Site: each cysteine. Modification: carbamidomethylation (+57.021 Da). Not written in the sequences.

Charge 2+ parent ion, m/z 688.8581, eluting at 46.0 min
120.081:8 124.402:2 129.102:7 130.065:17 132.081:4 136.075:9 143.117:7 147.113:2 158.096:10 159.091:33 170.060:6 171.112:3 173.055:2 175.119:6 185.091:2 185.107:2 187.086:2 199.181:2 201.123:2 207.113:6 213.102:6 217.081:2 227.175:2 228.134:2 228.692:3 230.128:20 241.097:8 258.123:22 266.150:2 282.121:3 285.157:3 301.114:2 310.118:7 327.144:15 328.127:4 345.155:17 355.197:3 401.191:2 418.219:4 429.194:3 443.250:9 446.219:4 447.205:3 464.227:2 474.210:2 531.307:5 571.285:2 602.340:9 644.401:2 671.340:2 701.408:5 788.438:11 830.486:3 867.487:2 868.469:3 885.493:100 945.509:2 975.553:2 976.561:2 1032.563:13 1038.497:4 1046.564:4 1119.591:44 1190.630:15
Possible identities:
1. WASFPSVALGWR: 0.99
Modifications: none
Calculated monoisotopic mass: 1375.7037 Da
Matched intensity: 71%
Bonds covered: 10 of 11
Order not shown by the fragments: G10-W11
Interpreted peaks: 120.081 (immonium F), 143.117 (int. VA-CO), 159.091 (immonium W), 171.112 (int. VA), 175.119 (y1), 185.091 (int. PS), 230.128 (a2), 258.123 (b2), 327.144 (b3-H2O), 345.155 (b3), 355.197 (int. PSVA), 401.191 (y3-NH3), 418.219 (y3), 443.250 (y8++), 474.210 (b4-H2O), 531.307 (y4), 602.340 (y5), 701.408 (y6), 788.438 (y7), 867.487 (y8-H2O), 868.469 (y8-NH3), 885.493 (y8), 1032.563 (y9), 1119.591 (y10), 1190.630 (y11)

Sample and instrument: Cleavage enzyme: trypsin. These are HCD spectra acquired on Q Exactive HF.